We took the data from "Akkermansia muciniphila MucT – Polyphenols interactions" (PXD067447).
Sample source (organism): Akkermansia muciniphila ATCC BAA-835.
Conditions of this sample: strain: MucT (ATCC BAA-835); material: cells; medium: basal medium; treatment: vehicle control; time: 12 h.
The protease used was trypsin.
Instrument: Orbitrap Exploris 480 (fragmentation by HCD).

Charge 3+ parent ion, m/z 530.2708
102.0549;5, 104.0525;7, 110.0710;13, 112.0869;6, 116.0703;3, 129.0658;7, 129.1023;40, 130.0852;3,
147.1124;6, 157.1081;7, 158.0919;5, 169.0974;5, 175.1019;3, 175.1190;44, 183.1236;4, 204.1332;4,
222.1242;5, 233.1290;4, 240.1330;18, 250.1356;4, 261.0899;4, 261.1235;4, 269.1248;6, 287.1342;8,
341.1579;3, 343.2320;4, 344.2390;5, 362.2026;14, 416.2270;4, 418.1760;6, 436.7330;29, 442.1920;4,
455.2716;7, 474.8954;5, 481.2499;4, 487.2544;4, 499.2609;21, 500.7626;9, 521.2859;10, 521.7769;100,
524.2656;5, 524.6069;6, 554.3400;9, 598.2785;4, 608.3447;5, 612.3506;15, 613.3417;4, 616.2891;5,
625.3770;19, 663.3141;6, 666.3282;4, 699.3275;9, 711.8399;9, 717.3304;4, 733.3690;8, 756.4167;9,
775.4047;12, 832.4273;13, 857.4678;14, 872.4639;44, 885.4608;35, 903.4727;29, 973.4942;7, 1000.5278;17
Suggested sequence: EKGAETTPYLHGTGK (secure, 99%)
Formula: C69H109N19O24
Monoisotopic mass: 1587.7893 Da
Precursor mass error: +0.8 ppm
Matched intensity: 37%
Bonds covered: 9 of 14
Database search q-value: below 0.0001
Species: Akkermansia muciniphila
Stretches of unproven order: E1-K2, G3-T6, G12-T13
Labelled peaks: y1 (147.11), y2 (204.13), y4 (362.20), y5 (499.26), y5^2 (250.14), y6 (612.35), y7 (775.40), y8 (872.46), y8^2 (436.73), y9 (973.49), y9^2 (487.25), y13^2 (666.33), b6 (616.29), b7 (717.33), y1-H2O (129.10), y1-NH3 (130.09), y5-H2O (481.25), b2-H2O (240.13), b6-H2O (598.28), b7-H2O (699.33), a1 (102.05), parent-H2O^3 (524.27), H immonium (110.07)